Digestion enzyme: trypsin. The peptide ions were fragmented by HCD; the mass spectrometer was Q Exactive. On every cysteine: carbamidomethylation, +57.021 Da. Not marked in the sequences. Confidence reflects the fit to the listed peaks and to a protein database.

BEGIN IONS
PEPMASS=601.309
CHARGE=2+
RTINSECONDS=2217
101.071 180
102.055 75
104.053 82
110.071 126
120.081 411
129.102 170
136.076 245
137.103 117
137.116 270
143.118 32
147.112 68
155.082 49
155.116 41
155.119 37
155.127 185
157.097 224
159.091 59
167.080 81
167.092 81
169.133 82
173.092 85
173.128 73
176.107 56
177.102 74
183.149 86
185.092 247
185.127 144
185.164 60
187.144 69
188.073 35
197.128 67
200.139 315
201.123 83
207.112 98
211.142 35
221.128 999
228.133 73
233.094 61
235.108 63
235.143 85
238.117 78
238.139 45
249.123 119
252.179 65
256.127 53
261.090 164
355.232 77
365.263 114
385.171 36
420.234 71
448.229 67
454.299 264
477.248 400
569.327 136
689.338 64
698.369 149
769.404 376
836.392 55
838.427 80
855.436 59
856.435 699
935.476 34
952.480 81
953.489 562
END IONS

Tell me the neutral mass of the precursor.
1200.603 Da = 2 × (m/z − 1.00728).

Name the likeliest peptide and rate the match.
#1 TFPSAEDVVAR[Label:13C(6)15N(4)]: 0.99

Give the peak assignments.
102.055 is imm. E | 120.081 is imm. F | 157.097 is internal-PS-CO | 167.080 is internal-PS-H2O | 185.092 is internal-PS | 185.127 is y1 | 221.128 is a2 | 238.117 is internal-PSA-H2O | 249.123 is b2 | 256.127 is internal-PSA | 355.232 is y3 | 385.171 is internal-PSAE | 454.299 is y4 | 477.248 is y9++ | 569.327 is y5 | 698.369 is y6 | 769.404 is y7 | 838.427 is y8-H2O | 856.435 is y8 | 935.476 is y9-H2O | 953.489 is y9

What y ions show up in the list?
y1, y3, y4, y5, y6, y7, y8 and y9.

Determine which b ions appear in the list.
b2.